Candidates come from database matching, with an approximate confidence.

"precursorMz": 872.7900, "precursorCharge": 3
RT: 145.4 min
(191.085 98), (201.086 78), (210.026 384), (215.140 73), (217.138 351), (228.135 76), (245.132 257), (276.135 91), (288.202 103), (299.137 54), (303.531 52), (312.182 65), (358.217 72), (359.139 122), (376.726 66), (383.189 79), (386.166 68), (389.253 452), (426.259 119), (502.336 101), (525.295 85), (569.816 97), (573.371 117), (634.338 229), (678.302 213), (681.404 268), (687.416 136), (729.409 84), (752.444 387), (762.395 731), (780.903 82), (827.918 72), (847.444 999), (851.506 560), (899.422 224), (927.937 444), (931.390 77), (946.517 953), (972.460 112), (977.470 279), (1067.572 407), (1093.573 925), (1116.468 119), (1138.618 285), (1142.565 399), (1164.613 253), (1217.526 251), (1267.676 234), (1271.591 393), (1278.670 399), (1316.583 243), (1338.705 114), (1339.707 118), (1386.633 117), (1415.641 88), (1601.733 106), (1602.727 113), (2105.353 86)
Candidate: RLPNSIAVSEAEANAFVC(cam)NAITIR, probability 99%
Modifications: carbamidomethylation on C18
Formula: C112H186N34O36S
Calculated mass: 2615.3490 Da
Share of listed intensity explained: 62%
Bonds covered: 16 of 23
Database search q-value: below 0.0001
Observed mass: 2615.348 Da
Fragment annotation: 847.444 = y7; 946.517 = y8; 1093.573 = y9; 762.395 = b15 2+; 851.506 = b8; 389.253 = y3; 1067.572 = b10; 1278.670 = y11; 752.444 = b7; 1138.618 = b11; 681.404 = b6; 1164.613 = y10; 1267.676 = b12; 634.338 = b12 2+; 687.416 = y6; 426.259 = b8 2+; 1339.707 = b13 isotope; 573.371 = y5; 1338.705 = b13; 288.202 = y2; 502.336 = y4; 569.816 = b11 2+; 525.295 = b10-H2O 2+; 201.086 = internal EA; 215.140 = internal IT; 386.166 = internal AEAN; 376.726 = b7 2+; 299.137 = internal PNS

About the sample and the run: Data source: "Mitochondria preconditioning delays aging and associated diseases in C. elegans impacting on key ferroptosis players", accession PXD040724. Organism: Caenorhabditis elegans. About 4000 worms per sample lysed with a TissueLyser II, in-solution tryptic digestion, micro-SPE clean-up, LC-MS/MS on a Q Exactive. Recorded for this sample: material: whole worms; extract: tryptic digest of worm lysate. Protease: trypsin. Mass spectrometer used: Q Exactive.